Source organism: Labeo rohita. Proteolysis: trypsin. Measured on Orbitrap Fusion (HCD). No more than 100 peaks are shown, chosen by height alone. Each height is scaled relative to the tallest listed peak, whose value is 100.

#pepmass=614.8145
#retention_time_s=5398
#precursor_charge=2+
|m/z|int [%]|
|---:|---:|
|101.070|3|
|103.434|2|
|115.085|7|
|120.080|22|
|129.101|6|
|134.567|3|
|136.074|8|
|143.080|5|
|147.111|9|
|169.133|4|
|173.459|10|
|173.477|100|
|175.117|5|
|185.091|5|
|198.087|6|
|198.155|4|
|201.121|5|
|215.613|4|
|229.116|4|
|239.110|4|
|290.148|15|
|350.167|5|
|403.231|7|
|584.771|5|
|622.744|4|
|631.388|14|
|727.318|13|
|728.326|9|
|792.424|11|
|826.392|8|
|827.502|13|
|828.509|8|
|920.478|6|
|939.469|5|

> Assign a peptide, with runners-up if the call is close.
(carb)-VFLVTNSDYK (confidence 0.85)

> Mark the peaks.
120.080: F immonium
290.148: b2
727.318: y6
728.326: y6 iso1
147.111: y1
826.392: y7
136.074: Y immonium
115.085: a1
403.231: b3
129.101: y1-H2O
939.469: y8
143.080: b1

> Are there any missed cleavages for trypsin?
It has none.

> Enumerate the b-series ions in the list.
b1, b2 and b3.